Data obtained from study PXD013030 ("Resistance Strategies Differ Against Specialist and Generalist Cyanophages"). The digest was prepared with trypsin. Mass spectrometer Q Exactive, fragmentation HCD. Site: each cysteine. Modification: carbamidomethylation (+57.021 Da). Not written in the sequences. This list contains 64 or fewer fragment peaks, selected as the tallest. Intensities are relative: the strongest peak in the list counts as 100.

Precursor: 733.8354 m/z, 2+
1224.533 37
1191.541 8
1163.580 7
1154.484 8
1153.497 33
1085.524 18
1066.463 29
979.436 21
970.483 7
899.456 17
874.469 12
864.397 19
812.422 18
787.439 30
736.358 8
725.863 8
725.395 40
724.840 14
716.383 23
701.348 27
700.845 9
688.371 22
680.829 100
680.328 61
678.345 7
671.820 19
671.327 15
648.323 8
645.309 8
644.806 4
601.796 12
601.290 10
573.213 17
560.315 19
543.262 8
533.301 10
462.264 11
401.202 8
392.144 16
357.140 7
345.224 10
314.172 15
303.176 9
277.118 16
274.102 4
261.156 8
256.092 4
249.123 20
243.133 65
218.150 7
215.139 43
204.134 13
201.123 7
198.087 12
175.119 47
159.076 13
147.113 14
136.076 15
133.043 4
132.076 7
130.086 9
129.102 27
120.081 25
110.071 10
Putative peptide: LEASSDESDASSLR
Chance of being right: 0.99
Not ruled out: none close
Modified residues: none
Calculated monoisotopic mass: 1465.6532 Da
Error: +2.0 ppm
Precursor neutral mass: 1465.656 Da
Stretches of unproven order: L1-E2, E7-S8, S11-L13
Labelled peaks:
1224.533 37 "y12"
1191.541 8 "none"
1163.580 7 "none"
1154.484 8 "none"
1153.497 33 "y11"
1085.524 18 "none"
1066.463 29 "y10"
979.436 21 "y9"
970.483 7 "none"
899.456 17 "none"
874.469 12 "none"
864.397 19 "y8"
812.422 18 "none"
787.439 30 "none"
736.358 8 "none"
725.863 8 "none"
725.395 40 "none"
724.840 14 "precursor-H2O²⁺"
716.383 23 "none"
701.348 27 "none"
700.845 9 "none"
688.371 22 "none"
680.829 100 "none"
680.328 61 "none"
678.345 7 "none"
671.820 19 "none"
671.327 15 "none"
648.323 8 "y6"
645.309 8 "none"
644.806 4 "none"
601.796 12 "none"
601.290 10 "none"
573.213 17 "none"
560.315 19 "none"
543.262 8 "none"
533.301 10 "y5"
462.264 11 "y4"
401.202 8 "b4"
392.144 16 "none"
357.140 7 "none"
345.224 10 "none"
314.172 15 "b3"
303.176 9 "none"
277.118 16 "none"
274.102 4 "SDA internal"
261.156 8 "none"
256.092 4 "SDA-H2O internal"
249.123 20 "none"
243.133 65 "b2"
218.150 7 "none"
215.139 43 "a2"
204.134 13 "none"
201.123 7 "none"
198.087 12 "none"
175.119 47 "y1"
159.076 13 "none"
147.113 14 "none"
136.076 15 "none"
133.043 4 "none"
132.076 7 "none"
130.086 9 "none"
129.102 27 "none"
120.081 25 "none"
110.071 10 "none"